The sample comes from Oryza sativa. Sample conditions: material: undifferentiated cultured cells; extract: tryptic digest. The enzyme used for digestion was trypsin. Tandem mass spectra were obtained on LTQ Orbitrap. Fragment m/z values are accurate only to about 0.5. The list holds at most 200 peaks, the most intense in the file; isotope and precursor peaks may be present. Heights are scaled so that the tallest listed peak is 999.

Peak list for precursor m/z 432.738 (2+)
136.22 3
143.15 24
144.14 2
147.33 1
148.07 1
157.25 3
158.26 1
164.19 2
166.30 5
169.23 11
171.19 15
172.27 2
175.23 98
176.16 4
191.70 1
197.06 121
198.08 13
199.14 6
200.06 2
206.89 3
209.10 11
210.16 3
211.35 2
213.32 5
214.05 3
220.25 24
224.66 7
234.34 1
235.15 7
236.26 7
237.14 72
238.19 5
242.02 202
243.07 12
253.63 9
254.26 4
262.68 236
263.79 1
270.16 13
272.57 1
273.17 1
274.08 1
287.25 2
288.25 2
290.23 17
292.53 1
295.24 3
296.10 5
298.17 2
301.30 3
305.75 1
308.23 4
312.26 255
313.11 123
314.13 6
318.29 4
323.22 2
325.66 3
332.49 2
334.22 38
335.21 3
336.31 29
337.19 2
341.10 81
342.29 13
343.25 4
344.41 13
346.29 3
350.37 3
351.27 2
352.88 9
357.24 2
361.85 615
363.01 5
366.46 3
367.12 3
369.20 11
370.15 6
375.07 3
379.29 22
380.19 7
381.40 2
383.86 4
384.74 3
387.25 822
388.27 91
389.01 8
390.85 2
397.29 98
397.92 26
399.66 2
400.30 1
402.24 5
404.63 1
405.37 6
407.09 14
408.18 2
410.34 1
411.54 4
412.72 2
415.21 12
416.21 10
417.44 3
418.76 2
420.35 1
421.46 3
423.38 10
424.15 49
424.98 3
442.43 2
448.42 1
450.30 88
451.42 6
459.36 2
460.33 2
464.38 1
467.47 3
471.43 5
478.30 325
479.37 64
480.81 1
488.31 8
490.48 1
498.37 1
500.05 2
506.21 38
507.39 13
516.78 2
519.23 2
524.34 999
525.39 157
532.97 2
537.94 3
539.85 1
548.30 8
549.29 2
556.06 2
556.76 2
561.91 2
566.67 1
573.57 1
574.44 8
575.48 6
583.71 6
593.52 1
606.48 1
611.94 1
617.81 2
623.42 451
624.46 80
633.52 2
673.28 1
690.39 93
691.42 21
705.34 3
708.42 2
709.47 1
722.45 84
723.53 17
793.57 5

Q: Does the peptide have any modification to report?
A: No reportable modification.

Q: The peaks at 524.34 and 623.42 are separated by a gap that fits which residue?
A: The peaks are 99.08 apart, matching valine (V) with residue mass 99.07.

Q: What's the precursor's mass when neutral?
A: 863.461 Da, obtained as 2 × (m/z − 1.00728).

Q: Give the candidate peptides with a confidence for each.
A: AAVVHPDR
Match confidence: 0.99

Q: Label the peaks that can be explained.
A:
- 175.23: y1
- 387.25: y3
- 524.34: y4
- 262.68: y4^2+
- 623.42: y5
- 312.26: y5^2+
- 722.45: y6
- 361.85: y6^2+
- 397.29: y7^2+
- 143.15: b2
- 478.30: b5
- 690.39: b7
- 506.21: y4-H2O
- 450.30: a5
- 388.27: y3 M+1
- 479.37: b5 M+1
- 507.39: y4-H2O M+1
- 525.39: y4 M+1
- 624.46: y5 M+1
- 691.42: b7 M+1
- 723.53: y6 M+1

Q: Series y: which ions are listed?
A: y1, y3, y4, y5, y6 and y7.

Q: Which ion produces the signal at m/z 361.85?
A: m/z 361.85 corresponds to y6^2+, i.e. the last 6 residues (VVHPDR), charge 2+.

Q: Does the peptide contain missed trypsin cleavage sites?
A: Zero missed sites.

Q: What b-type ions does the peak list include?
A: b2, b5 and b7.